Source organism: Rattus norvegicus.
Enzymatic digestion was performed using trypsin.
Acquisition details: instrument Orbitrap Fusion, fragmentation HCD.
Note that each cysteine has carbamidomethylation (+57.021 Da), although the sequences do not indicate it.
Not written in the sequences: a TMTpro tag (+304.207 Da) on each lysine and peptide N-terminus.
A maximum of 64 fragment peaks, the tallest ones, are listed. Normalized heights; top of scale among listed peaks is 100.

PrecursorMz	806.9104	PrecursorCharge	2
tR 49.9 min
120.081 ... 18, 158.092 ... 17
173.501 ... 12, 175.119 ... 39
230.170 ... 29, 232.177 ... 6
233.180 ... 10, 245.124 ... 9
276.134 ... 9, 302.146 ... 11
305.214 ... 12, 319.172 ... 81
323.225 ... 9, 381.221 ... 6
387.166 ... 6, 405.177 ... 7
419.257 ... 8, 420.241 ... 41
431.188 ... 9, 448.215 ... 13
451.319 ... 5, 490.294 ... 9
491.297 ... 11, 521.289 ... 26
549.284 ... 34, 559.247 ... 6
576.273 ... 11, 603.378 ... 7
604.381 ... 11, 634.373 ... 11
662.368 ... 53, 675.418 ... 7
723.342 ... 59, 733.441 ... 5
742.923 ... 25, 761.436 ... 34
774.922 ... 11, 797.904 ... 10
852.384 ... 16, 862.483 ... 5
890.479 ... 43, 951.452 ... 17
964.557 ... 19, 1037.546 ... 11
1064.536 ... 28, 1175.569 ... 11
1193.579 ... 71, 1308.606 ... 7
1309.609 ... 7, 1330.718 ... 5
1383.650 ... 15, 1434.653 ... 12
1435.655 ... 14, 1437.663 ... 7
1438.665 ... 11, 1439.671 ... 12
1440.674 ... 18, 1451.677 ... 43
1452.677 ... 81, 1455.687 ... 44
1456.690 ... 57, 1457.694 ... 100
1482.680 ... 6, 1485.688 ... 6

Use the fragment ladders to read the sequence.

Given a precursor m/z of 806.9104 and a charge of 2+, the neutral mass equals 1611.806 Da.

Here is the y series, read from the C-terminus and starting from water plus a proton (19.018):
y1 175.119: +156.101 = R
y3 319.172: +144.053 = tentatively G + S, order unknown
y4 448.215: +129.043 = E
y5 576.273: +128.058 = Q
y6 723.342: +147.069 = F
y7 852.384: +129.042 = E
y8 951.452: +99.068 = V
y9 1064.536: +113.084 = L/I
y10 1193.579: +129.043 = E
Going from the last y ion to the whole peptide (MH+): 419.23 = D with the terminal +304.21

b series read N-terminus first; origin at a proton (1.007):
b1 420.241: +419.234 = D with the terminal +304.21
b2 549.284: +129.043 = E
b3 662.368: +113.084 = L/I
b4 761.436: +99.068 = V
b5 890.479: +129.043 = E
b6 1037.546: +147.067 = F

Putting the steps together: DELVEFQE[gap 144.053]R. This is not a full sequence. Read L as L or I.

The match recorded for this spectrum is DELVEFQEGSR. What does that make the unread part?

144.053 = GS (calculated 144.053)
Peptide mass: 1611.807 Da (calculated).

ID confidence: 0.99
Fragment assignments: 120.081 -> imm. F, 158.092 -> y1-NH3, 175.119 -> y1, 245.124 -> y2-NH3, 276.134 -> int. FQ, 302.146 -> y3-NH3, 305.214 -> whole tag, 319.172 -> y3, 387.166 -> int. EFQ-H2O, 405.177 -> int. EFQ, 420.241 -> b1, 431.188 -> y4-NH3, 448.215 -> y4, 521.289 -> a2, 549.284 -> b2, 559.247 -> y5-NH3, 576.273 -> y5, 634.373 -> a3, 662.368 -> b3, 723.342 -> y6, 733.441 -> a4, 761.436 -> b4, 797.904 -> precursor-H2O++, 852.384 -> y7, 862.483 -> a5, 890.479 -> b5, 951.452 -> y8, 1037.546 -> b6, 1064.536 -> y9, 1175.569 -> y10-H2O, 1193.579 -> y10